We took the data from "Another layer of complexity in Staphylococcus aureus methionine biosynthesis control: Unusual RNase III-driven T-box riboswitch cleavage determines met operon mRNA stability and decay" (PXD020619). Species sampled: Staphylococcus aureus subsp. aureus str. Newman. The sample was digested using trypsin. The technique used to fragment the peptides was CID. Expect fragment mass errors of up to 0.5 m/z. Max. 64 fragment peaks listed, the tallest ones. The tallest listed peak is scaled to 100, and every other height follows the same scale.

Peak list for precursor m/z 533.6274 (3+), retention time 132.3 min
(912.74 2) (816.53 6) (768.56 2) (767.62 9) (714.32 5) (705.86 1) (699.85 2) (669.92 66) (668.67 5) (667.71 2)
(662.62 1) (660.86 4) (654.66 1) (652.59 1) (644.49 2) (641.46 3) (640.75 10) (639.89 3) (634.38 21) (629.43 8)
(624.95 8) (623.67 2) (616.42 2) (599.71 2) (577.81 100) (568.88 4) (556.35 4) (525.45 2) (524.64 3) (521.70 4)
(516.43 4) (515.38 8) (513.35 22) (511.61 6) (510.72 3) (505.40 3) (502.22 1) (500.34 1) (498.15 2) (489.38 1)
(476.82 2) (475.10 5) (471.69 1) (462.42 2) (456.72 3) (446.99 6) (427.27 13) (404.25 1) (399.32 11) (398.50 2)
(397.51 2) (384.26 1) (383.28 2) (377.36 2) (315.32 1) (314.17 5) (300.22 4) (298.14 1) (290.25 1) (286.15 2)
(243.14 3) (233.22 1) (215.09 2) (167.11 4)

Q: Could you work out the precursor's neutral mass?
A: The m/z less the proton mass (1.00728), all multiplied by 3, is 1597.860 Da.

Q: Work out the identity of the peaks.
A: y2 (286.15), y5 (629.43), y6²⁺ (383.28), y7²⁺ (456.72), y8²⁺ (513.35), y9²⁺ (577.81), y10²⁺ (634.38), y11²⁺ (669.92), y4-NH3 (515.38), b2-H2O (243.14), b3-H2O (314.17), b4-H2O (427.27)

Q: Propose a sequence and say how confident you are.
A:
#1 EMALELFK[Label:13C(6)15N(2)]PFVMK[Label:13C(6)15N(2)], probability 99%